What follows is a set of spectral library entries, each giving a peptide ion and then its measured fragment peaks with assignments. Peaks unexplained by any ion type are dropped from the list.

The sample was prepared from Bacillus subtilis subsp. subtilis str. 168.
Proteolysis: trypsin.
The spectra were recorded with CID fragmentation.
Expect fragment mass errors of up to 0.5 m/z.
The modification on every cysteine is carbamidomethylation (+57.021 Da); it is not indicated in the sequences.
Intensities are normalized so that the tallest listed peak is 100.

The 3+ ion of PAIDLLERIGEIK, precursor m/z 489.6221
169.06 ... 6 "b2"; 242.18 ... 2 "y2-18"; 260.18 ... 21 "y2"; 282.20 ... 3 "b3"; 358.46 ... 2 "y6^2+";
397.19 ... 10 "b4"; 398.33 ... 2 "b4 M+1"; 455.00 ... 8 "b8^2+"; 479.60 ... 2 "y8^2+"; 510.37 ... 2 "b5";
511.54 ... 5 "b9^2+"; 536.03 ... 25 "y9^2+"; 539.74 ... 3 "b10^2+"; 593.61 ... 27 "y10^2+"; 604.58 ... 57 "b11^2+";
650.17 ... 100 "y11^2+"; 685.70 ... 64 "y12^2+"
Match probability: 99%

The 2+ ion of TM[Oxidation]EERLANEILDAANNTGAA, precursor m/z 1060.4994
433.25 ... 8 "y5"; 529.37 ... 7 "y6-18"; 547.27 ... 13 "y6"; 600.29 ... 12 "y7-18"; 618.39 ... 20 "y7";
689.38 ... 17 "y8"; 776.43 ... 17 "b6"; 847.47 ... 30 "b7"; 899.45 ... 14 "y10-18"; 917.43 ... 43 "y10";
918.26 ... 8 "y10 M+1"; 961.57 ... 15 "b8"; 1016.21 ... 58 "b19^2+"; 1030.70 ... 16 "y11"; 1031.71 ... 10 "y11 M+1";
1090.65 ... 30 "b9"; 1159.67 ... 9 "y12"; 1203.65 ... 81 "b10"; 1204.63 ... 23 "b10 M+1"; 1273.58 ... 13 "y13";
1316.72 ... 100 "b11"; 1317.68 ... 21 "b11 M+1"; 1344.77 ... 9 "y14"; 1431.83 ... 66 "b12"; 1432.85 ... 13 "b12 M+1";
1502.88 ... 73 "b13"; 1503.94 ... 11 "b13 M+1"; 1573.87 ... 78 "b14"; 1575.00 ... 15 "b14 M+1"; 1613.93 ... 8 "y16"
Match probability: 99%